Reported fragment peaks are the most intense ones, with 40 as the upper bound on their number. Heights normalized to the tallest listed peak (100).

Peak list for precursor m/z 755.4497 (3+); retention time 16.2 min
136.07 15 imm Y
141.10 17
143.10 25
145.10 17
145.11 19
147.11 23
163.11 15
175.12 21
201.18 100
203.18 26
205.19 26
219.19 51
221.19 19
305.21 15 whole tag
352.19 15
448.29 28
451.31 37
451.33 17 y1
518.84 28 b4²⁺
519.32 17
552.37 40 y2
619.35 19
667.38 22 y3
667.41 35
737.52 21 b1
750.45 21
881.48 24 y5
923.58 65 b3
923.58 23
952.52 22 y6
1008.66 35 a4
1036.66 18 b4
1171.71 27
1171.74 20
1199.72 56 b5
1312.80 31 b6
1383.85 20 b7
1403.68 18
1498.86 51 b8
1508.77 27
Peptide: [iTRAQ8plex]-K[iTRAQ8plex]GEIYLADVN[Deamidated]TK[iTRAQ8plex]
Chance of being right: 0.99
Modifications: an iTRAQ 8-plex tag on the N-terminus, an iTRAQ 8-plex tag on K1, deamidation on N10 and an iTRAQ 8-plex tag on K12; Theoretical neutral mass: 2263.3192 Da; Error: +3.6 ppm; Intensity explained: 43%; Bond coverage: 10 of 11; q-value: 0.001; Species: Arachis hypogaea; Precursor neutral mass: 2263.327 Da; Order not fixed by the main ion series: G2-E3

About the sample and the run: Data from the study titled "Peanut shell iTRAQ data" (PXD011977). Species: Arachis hypogaea. Recorded for this sample: run type: fraction series; material: shell; extract: high-pH reversed-phase peptide fraction; itraq channels: mixed treatment conditions. Proteins were digested with trypsin. The peptides were measured on TripleTOF 5600.